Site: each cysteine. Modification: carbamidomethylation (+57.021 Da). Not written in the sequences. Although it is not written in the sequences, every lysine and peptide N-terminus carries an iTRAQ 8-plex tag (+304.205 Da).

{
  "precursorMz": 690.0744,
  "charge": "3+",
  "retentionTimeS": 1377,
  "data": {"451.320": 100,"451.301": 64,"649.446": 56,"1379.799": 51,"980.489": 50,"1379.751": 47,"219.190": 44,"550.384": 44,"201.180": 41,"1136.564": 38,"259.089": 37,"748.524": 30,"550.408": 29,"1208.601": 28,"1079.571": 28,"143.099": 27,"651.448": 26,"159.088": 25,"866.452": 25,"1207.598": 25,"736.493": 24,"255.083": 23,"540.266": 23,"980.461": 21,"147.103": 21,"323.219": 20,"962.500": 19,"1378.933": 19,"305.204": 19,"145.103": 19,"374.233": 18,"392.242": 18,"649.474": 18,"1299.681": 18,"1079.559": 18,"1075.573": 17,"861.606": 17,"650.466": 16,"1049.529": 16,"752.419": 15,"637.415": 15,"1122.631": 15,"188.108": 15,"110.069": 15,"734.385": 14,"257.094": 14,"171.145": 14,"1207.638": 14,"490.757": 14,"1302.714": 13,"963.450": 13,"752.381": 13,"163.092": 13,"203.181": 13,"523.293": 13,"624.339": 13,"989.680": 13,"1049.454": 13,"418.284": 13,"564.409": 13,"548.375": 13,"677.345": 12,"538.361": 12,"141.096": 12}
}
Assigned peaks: 392.242: b1 | 451.320: y1 | 523.293: b2 | 550.384: y2 | 624.339: b3 | 649.446: y3 | 734.385: b4-H2O | 748.524: y4 | 752.381: b4 | 861.606: y5 | 963.450: b6-NH3 | 980.489: b6 | 989.680: y7 | 1079.559: b7 | 1136.564: b8 | 1207.598: b9 | 1208.601: b9 iso1
Candidate: SMTQNNVGALVVVK
ID confidence: almost certain
Formula: C76[13C]14H158N24[15N]2O26S | Calculated monoisotopic mass: 2067.1972 Da | Intensity explained: 33% | Bond coverage: 12 of 13 | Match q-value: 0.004 | Source protein: CBS domain-containing protein (Ahy_B07g087366, A0A444YBV0) | Residues the ladder does not order: none

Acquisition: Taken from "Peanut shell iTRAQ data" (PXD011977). Source organism: Arachis hypogaea. Sample details: run type: fraction series; material: shell; extract: high-pH reversed-phase peptide fraction; itraq channels: mixed treatment conditions. The digesting enzyme was trypsin. The instrument was TripleTOF 5600.